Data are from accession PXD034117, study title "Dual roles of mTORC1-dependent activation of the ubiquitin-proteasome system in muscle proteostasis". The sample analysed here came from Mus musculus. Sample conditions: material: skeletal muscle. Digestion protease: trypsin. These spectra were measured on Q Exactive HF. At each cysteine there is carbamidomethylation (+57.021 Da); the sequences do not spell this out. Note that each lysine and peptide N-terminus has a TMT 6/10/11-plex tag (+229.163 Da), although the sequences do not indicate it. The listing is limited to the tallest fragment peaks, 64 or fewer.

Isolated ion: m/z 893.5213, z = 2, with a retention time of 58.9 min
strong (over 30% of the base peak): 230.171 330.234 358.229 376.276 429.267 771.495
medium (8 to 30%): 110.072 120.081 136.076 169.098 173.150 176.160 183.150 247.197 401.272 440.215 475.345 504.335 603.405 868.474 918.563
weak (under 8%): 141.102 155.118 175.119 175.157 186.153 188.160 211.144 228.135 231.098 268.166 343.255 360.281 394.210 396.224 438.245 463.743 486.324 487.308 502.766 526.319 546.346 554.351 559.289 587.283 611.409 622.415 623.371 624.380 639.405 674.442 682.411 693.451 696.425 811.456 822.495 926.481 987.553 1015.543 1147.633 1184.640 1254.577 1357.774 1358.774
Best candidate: QAPIGGDFPAVQK 99%
Modifications: only the fixed ones | Formula: C76[13C]8H134N18[15N]2O22 | Mass error: +5.0 ppm | Intensity explained: 76% | Backbone bonds with an ion: 11 of 12 | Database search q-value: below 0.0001 | Protein: Dystrophin (Dmd, P11531) | Residues: 2824-2836 | Precursor neutral mass: 1785.028 Da | Residues whose order the peaks leave open: G6-D7
Annotation:
Imm-F	120.081
internal AP-CO	141.102
internal AP	169.098
internal PI-CO	183.150
internal PI	211.144
internal VQ	228.135
cleaved tag	230.171
internal PIG	268.166
a1	330.234
b1	358.229
y1	376.276
internal PAVQ	396.224
a2	401.272
b2	429.267
internal PIGGD	440.215
y2-H2O	486.324
y2-NH3	487.308
y2	504.335
b3	526.319
internal PIGGDF	587.283
y3	603.405
a4	611.409
b4	639.405
y4	674.442
b5	696.425
y5	771.495
b7	868.474
y6	918.563
a8	987.553
b8	1015.543
y9	1147.633
y11	1357.774
y11 iso1	1358.774